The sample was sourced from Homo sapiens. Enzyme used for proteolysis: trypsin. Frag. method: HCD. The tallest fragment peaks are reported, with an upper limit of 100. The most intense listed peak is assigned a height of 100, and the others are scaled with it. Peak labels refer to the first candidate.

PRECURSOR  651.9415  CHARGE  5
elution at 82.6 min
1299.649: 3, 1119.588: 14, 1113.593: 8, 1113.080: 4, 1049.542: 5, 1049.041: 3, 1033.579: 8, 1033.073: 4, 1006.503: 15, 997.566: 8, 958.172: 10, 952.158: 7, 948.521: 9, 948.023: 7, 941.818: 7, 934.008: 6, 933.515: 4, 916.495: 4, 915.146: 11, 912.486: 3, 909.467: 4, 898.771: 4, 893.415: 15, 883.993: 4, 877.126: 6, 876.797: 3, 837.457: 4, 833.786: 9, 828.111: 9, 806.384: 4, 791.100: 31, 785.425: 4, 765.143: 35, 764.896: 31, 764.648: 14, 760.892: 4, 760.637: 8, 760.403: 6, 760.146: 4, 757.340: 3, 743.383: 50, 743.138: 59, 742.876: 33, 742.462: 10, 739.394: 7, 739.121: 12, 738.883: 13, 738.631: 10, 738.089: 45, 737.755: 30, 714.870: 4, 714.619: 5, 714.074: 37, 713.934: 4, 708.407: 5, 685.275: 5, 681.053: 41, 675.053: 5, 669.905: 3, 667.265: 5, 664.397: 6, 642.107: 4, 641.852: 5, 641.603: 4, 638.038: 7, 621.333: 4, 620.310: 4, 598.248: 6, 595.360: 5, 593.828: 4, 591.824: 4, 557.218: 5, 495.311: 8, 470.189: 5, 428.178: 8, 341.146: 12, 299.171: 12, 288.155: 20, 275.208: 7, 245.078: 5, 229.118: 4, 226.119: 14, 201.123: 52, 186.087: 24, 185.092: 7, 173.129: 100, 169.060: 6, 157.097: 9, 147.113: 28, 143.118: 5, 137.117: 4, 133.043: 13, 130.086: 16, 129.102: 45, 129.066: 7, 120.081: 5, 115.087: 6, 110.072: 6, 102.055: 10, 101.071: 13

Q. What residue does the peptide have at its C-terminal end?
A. That is lysine (K).

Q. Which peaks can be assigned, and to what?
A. 101.071 -> immonium Q; 102.055 -> immonium E; 129.102 -> y1-H2O; 130.086 -> y1-NH3; 133.043 -> immonium C(cam); 147.113 -> y1; 173.129 -> a2; 201.123 -> b2; 275.208 -> y2; 288.155 -> b3; 341.146 -> internal PQD; 428.178 -> internal SPQD; 470.189 -> internal PQDE; 495.311 -> y11^3; 598.248 -> internal PQDEQ; 638.038 -> y15^3; 681.053 -> y16^3; 714.074 -> y17^3; 737.755 -> y18^3; 738.089 -> y18^3 13C; 742.462 -> y11^2; 757.340 -> b7; 791.100 -> y19^3; 833.786 -> y20^3; 876.797 -> y21^3; 877.126 -> y21^3 13C; 915.146 -> y22^3

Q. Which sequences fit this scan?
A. SLSPQDEQC(cam)AVEEALDWRREELLLLKK 99%

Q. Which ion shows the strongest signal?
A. The annotation at m/z 173.129 is a2, which stands for the first 2 residues (SL), charge 1+, minus CO.

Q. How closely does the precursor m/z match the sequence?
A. The theoretical m/z is 651.9394, which gives an error of +3.2 ppm.

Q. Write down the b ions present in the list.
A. b2, b3 and b7.

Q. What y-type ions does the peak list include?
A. y1, y2, y11, y15, y16, y17, y18, y19, y20, y21 and y22.